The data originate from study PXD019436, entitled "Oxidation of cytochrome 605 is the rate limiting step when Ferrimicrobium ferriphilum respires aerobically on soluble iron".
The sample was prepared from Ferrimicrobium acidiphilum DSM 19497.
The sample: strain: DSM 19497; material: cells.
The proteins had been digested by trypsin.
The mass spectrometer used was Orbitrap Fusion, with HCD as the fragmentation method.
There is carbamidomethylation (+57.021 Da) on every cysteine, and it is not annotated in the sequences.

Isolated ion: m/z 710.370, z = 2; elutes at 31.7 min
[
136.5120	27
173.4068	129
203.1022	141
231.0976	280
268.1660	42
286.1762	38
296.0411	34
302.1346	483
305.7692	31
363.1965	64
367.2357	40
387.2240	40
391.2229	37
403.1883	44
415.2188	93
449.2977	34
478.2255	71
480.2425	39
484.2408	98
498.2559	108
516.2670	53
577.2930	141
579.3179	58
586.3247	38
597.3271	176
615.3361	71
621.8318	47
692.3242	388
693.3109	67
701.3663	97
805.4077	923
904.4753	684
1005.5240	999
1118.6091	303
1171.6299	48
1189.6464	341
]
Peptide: TEALTVIDVN[+0.9840]TSR (99%)
Mods: deamidation on N10 | Theoretical neutral mass: 1418.7253 Da | Matched intensity: 89% | Cleavages seen: 9 of 12 | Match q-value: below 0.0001 | Protein's organism: Ferrimicrobium acidiphilum | Measured neutral mass: 1418.725 Da
Explained peaks: 363.1965 y3+, 478.2255 y4+, 577.2930 y5+, 692.3242 y6+, 805.4077 y7+, 904.4753 y8+, 1005.5240 y9+, 1118.6091 y10+, 1189.6464 y11+, 231.0976 b2+, 302.1346 b3+, 415.2188 b4+, 516.2670 b5+, 615.3361 b6+, 1171.6299 y11-H2O+, 586.3247 y11-H2O++, 498.2559 b5-H2O+, 597.3271 b6-H2O+, 203.1022 a2+, 387.2240 a4+, 701.3663 parent-H2O++, 268.1660 int. ALT-H2O, 286.1762 int. ALT